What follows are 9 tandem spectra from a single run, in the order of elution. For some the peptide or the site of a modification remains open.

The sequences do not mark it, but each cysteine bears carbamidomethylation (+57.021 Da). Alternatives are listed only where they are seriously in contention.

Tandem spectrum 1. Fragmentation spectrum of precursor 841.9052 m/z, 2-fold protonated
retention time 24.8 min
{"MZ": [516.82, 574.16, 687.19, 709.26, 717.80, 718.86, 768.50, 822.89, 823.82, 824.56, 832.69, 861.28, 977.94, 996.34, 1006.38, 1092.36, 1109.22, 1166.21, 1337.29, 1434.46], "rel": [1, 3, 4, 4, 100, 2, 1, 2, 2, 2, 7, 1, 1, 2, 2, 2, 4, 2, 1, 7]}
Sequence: FTPGNCYGVIGANGAGK (99%)
Mods: only the fixed ones
Error: +4.5 ppm
Bonds covered: 3 of 16
From protein: ATPase subunit of ABC transporter with duplicated ATPase domains (C8U37_1239, A0A2T5IBQ4)
Identified fragments: y7 = 574.16; y8 = 687.19; y15^2 = 717.80; prec-H2O^2 = 832.69; b10 = 1109.22; y15 = 1434.46

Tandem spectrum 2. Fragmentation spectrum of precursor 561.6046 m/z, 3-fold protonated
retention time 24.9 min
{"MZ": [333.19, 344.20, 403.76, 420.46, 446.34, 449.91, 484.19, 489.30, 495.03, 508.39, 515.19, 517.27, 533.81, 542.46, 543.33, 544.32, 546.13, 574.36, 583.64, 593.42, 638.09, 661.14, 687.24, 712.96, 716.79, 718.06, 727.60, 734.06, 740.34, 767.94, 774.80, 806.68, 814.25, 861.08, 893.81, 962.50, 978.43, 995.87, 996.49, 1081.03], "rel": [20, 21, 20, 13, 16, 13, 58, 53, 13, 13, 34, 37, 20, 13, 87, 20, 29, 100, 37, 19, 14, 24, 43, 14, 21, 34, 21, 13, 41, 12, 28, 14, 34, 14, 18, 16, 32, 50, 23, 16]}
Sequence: FTPGNCYGVIGANGAGK (90%)
Mods: only the fixed ones
Error: +2.2 ppm
Bonds covered: 5 of 16
From protein: ATPase subunit of ABC transporter with duplicated ATPase domains (C8U37_1239, A0A2T5IBQ4)
Identified fragments: y8^2 = 344.20; y5 = 446.34; y6 or b5 = 517.27; y7 = 574.36; b11^2 or y12^2 = 583.64; y15^2 = 718.06; b15^2 = 740.34; b9-H2O = 978.43; b9 = 996.49

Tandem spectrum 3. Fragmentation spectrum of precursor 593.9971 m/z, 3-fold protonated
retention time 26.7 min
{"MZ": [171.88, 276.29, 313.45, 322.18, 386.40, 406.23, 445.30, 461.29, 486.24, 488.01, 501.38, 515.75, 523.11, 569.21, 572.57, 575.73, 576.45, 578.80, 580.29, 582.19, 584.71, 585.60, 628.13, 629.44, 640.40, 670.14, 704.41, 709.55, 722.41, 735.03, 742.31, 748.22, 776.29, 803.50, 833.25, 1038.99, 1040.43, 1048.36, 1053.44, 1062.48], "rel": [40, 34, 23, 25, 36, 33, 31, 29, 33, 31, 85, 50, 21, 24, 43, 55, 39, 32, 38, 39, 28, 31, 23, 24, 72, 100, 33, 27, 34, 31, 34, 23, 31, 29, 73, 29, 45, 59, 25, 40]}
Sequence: EVDRNPSLLIAAQPTR (70%)
Identified fragments: y2 = 276.29; y6^2 = 322.18; y4 = 501.38; b10^2 = 569.21; y5 = 572.57; b12^2 = 640.40; b13^2 = 704.41; y14^2 = 776.29; b15^2 = 803.50

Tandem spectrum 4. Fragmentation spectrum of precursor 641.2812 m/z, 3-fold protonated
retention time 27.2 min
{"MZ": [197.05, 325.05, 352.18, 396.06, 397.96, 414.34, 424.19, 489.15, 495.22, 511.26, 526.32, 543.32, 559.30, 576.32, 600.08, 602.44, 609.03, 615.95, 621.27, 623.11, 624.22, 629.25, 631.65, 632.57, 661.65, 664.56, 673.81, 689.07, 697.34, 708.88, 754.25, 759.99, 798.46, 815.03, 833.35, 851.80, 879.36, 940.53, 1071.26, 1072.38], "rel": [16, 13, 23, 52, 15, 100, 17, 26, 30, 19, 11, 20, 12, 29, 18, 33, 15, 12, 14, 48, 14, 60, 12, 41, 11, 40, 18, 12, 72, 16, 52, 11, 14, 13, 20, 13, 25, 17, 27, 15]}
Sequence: EGNDLYHEMQESGVGEK (90%)
Mods: none
Error: +3.0 ppm
Bonds covered: 7 of 16
From protein: ATP synthase subunit beta (atpD, A0A2T5IN88)
Identified fragments: b4-H2O = 397.96; y5 = 489.15; b5-H2O = 511.26; y6-NH3 = 559.30; y6 = 576.32; b10^2 = 609.03; y11^2 = 615.95; b11^2 = 673.81; y12^2 = 697.34; y13^2 = 754.25; b15-H2O^2 = 815.03; y8 = 833.35; b16-H2O^2 = 879.36

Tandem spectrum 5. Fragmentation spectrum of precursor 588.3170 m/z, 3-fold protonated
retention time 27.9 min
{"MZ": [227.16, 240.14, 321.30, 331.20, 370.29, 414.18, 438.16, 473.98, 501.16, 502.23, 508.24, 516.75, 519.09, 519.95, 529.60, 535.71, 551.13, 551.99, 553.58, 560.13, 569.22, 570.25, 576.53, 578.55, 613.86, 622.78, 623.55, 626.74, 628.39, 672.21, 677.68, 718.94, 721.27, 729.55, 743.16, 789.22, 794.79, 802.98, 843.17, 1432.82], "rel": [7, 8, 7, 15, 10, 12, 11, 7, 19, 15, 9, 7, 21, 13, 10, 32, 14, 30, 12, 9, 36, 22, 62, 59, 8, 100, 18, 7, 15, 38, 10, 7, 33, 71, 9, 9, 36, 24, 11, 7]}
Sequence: GTFNVAAVKAPGFGDRR (99%)
Mods: none
Error: +1.0 ppm
Bonds covered: 9 of 16
From protein: Chaperonin GroEL (groEL, A0A2T5I8C0)
Identified fragments: y2 = 331.20; y8^2 = 438.16; b5-H2O = 501.16; b5 = 519.09; y15^3 = 535.71; y10^2 = 551.99; y16^3 = 569.22; y11-H2O^2 = 578.55; y12-H2O^2 = 613.86; y12^2 = 622.78; y13^2 = 672.21; y14^2 = 729.55; b16^2 = 794.79; y15^2 = 802.98; b15 = 1432.82

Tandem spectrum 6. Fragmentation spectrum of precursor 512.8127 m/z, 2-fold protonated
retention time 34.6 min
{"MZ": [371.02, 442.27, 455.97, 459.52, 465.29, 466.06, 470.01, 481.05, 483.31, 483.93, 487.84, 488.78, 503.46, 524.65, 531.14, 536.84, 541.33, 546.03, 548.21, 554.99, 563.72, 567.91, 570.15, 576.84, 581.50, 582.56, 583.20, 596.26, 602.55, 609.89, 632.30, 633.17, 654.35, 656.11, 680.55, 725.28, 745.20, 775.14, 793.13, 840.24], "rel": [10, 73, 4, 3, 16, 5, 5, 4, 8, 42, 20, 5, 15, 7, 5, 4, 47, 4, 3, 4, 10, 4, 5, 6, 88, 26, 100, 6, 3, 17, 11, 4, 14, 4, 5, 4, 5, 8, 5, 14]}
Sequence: ALDALVPIGR (99%)
Mods: none
Error: +3.1 ppm
Bonds covered: 5 of 9
From protein: ATP synthase subunit alpha (atpA, A0A2T5IN56)
Identified fragments: b4 = 371.02; y4 = 442.27; prec-H2O^2 = 503.46; y5 = 541.33; b6 = 583.20; y6 = 654.35; y7 = 725.28; y8 = 840.24

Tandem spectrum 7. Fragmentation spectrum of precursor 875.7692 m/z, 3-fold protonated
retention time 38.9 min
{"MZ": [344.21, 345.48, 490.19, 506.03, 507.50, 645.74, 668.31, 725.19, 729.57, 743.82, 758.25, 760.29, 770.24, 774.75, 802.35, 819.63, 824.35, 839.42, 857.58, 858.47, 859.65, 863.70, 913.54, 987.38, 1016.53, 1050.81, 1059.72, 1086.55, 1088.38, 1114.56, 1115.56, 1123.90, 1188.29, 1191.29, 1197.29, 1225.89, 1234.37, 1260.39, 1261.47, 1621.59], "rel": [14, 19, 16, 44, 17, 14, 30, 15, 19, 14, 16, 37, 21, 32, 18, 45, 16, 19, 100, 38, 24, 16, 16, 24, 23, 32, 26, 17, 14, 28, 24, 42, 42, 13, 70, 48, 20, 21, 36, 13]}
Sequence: EVLDSRGNPTIEVEVYTESGAFGR (90%)
Mods: none
Error: +5.3 ppm
Bonds covered: 9 of 23
From protein: Enolase (eno, A0A2T5IN80)
Identified fragments: y5-NH3 = 490.19; y5 = 507.50; b14^2 or y14-H2O^2 = 770.24; b15^2 = 819.63; y8 = 824.35; y9 = 987.38; b18^2 = 1016.53; y10 = 1086.55; b20^2 = 1088.38; b21^2 = 1123.90; b22^2 = 1197.29; b23^2 = 1225.89

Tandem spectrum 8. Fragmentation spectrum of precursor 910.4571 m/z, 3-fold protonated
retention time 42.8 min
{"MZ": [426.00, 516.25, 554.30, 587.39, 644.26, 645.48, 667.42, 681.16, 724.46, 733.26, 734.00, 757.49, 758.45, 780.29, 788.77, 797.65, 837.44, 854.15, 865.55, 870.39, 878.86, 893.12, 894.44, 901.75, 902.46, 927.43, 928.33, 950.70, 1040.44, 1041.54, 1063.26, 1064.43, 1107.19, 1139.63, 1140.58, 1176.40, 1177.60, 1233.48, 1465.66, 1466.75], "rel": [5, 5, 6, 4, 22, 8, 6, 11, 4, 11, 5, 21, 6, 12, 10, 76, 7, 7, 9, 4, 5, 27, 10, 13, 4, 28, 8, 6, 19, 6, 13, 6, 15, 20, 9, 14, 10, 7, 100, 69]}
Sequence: AGVEAANYPFATIDPNVGVVEVPDER (60%); YFKKNSLFYGFTGTPLFDENNVK (20%)
Identified fragments (top candidate): y4 = 516.25; b13-H2O^2 = 644.26; b18^2 = 894.44

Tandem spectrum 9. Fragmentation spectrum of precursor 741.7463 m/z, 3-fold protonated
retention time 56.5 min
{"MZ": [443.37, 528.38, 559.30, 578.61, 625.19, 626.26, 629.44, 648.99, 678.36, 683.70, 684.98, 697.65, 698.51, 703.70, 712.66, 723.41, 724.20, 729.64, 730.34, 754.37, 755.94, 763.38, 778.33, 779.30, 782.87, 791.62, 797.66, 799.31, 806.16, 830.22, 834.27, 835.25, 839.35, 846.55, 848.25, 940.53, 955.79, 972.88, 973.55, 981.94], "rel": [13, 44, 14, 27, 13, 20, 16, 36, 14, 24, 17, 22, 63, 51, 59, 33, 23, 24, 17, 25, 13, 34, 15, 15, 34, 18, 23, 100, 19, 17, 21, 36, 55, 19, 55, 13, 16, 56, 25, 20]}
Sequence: FLGFEQIFKNSLTGLPIGGGK (90%)
Mods: none
Error: +3.2 ppm
Bonds covered: 4 of 20
From protein: Glutamate dehydrogenase (C8U37_101216, A0A2T5IRC4)
Identified fragments: y6 = 528.38; y8 = 698.51; b12^2 = 712.66; b13-H2O^2 = 754.37; b13^2 = 763.38; y9 = 799.31; b7 = 835.25; b15^2 = 848.25; y19^2 or b18^2 = 981.94

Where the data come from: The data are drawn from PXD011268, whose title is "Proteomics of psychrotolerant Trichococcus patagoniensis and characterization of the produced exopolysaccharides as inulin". Source organism: Trichococcus patagoniensis. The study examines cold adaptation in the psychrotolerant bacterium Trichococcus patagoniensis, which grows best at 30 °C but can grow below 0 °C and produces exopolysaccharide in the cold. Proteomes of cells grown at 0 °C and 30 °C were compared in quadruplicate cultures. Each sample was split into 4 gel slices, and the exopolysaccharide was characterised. Sample conditions: strain: DSM 18806T; material: cells; treatment: growth at 30 °C; extract: French press lysate, in-gel tryptic digest; fraction: gel slice b. Cleavage enzyme: trypsin. MS2 spectra: CID, acquired on LTQ Orbitrap. MS2 resolution: low (0.5 m/z tolerance).